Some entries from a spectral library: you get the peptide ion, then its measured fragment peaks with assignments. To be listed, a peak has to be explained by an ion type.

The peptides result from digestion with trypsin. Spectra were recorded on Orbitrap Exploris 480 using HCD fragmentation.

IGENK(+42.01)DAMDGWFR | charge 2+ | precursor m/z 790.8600
120.081	8	Imm-F
126.091	48	Imm-K(ac)-17
171.113	23	b2
175.119	13	y1
244.092	8	internal EN
285.155	10	internal NK(+42.01)
301.114	11	internal GEN
305.162	6	y2-17
322.187	19	y2
357.176	9	internal K(+42.01)DA
400.184	7	internal NK(+42.01)D
414.198	8	b4
471.219	12	internal GENK(+42.01)
508.267	7	y3
565.287	61	y4
680.313	46	y5
699.334	8	b6
811.353	52	y6
882.391	75	y7
997.416	100	y8
1167.516	31	y9
1281.564	28	y10
1467.643	17	y12
Match confidence: probable

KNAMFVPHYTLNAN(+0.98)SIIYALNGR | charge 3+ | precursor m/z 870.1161
110.071	38	Imm-H
120.081	30	Imm-F
136.075	30	Imm-Y
175.119	12	y1
186.087	12	internal NA
200.139	38	internal LN-28
207.124	14	internal PH-28
226.118	18	b2-17
228.134	15	internal LN
235.119	50	internal PH
243.146	16	b2
297.155	14	b3-17
317.128	14	internal NAM
346.183	14	y3
350.152	12	internal AMF
445.222	11	b4
459.267	15	y4
463.238	44	b8^2+
464.195	11	internal NAMF
499.229	12	internal PHYT
530.303	34	y5
544.768	22	b9^2+
586.289	29	b10-18^2+
592.291	14	b5
595.294	46	b10^2+
651.837	13	b11^2+
663.361	12	a6
691.358	60	b6
693.367	90	y6
708.859	25	b12^2+
726.353	16	internal PHYTLN
744.376	19	b13^2+
788.417	17	b7
806.451	66	y7
864.443	15	parent-17^3+
919.534	37	y8
925.467	19	b8
950.986	14	y17-17^2+
959.492	53	y17^2+
1006.566	93	y9
1104.564	13	y10-17
1121.593	100	y10
1183.601	12	y21^2+
1192.630	56	y11
1240.631	16	y22^2+
1306.673	65	y12
1419.763	31	y13
1520.806	41	y14
1683.863	18	y15
1917.979	15	y17
1918.983	19	y17 isotope
Match confidence: secure